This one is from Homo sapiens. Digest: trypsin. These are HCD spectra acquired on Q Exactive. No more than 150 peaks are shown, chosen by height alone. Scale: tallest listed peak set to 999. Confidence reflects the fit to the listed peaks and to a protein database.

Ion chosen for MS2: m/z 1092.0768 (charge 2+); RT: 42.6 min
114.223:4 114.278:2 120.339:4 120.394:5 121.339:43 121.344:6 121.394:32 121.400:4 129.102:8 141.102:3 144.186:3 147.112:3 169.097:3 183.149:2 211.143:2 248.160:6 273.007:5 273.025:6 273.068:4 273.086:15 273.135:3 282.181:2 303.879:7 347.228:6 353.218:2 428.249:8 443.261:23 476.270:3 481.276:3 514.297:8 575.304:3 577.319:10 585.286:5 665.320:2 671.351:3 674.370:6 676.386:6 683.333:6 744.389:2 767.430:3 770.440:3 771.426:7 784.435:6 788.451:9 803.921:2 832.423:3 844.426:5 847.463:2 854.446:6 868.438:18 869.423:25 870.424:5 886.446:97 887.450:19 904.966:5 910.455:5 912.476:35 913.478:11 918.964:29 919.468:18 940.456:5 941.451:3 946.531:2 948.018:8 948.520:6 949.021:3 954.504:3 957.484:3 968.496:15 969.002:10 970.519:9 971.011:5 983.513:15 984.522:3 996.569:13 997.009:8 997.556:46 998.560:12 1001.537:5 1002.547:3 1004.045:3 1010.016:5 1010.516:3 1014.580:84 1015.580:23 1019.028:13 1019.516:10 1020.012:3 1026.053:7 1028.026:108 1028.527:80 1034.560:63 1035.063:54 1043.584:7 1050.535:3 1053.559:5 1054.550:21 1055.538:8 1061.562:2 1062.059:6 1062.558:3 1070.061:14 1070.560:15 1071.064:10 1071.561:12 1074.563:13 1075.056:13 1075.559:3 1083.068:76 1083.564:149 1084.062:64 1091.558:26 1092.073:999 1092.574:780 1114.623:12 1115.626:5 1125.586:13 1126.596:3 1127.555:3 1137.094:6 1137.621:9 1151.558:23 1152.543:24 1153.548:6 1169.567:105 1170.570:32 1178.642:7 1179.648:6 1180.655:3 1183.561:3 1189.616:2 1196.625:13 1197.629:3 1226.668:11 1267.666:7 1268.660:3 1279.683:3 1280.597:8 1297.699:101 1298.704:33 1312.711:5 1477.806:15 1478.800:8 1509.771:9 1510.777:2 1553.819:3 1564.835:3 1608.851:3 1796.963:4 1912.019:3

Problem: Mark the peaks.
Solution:
129.102,y1-H2O
141.102,int AP-CO
147.112,y1
169.097,int AP
183.149,int PI-CO
211.143,int PI
248.160,y2
347.228,y3
476.270,y4
575.304,b4
577.319,y5
585.286,b10++
674.370,b5
676.386,y6
771.426,b6
803.921,b14++
854.446,b15++
868.438,b7-H2O
869.423,b7-NH3
870.424,b7-NH3 13C
886.446,b7
887.450,b7 13C
910.455,b16-NH3++
918.964,b16++
919.468,b16++ 13C
940.456,b8-NH3
941.451,b8-NH3 13C
957.484,b8
968.496,b17++
969.002,b17++ 13C
996.569,y9-H2O
997.556,y9-NH3
998.560,y9-NH3 13C
1010.016,b18-H2O++
1010.516,b18-H2O++ 13C
1014.580,y9
1015.580,y9 13C
1019.028,b18++
1026.053,y18-NH3++
1034.560,y18++
1035.063,y18++ 13C
1054.550,b9
1083.068,parent-H2O++
1083.564,parent-NH3++
1084.062,parent-NH3++ 13C
1092.073,parent++
1092.574,parent++ 13C
1151.558,b10-H2O
1152.543,b10-NH3
1153.548,b10-NH3 13C
1169.567,b10
1170.570,b10 13C
1226.668,y11
1279.683,y12-H2O
1280.597,b11-NH3
1297.699,y12
1298.704,y12 13C
1509.771,y14
1510.777,y14 13C
1608.851,y15
1912.019,y17

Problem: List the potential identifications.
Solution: DRFRVPDAPDQPIVTEVTK
ID confidence: 99%

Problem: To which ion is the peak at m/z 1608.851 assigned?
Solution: The ion y15 gives the peak at m/z 1608.851; it corresponds to the last 15 residues (VPDAPDQPIVTEVTK), charge 1+.

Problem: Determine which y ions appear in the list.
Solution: y1, y2, y3, y4, y5, y6, y9, y11, y12, y14, y15, y17 and y18.

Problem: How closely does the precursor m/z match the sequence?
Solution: From the calculated m/z, 1092.0764, an error of +0.4 ppm follows.

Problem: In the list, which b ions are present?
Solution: b4, b5, b6, b7, b8, b9, b10, b14, b15, b16, b17 and b18.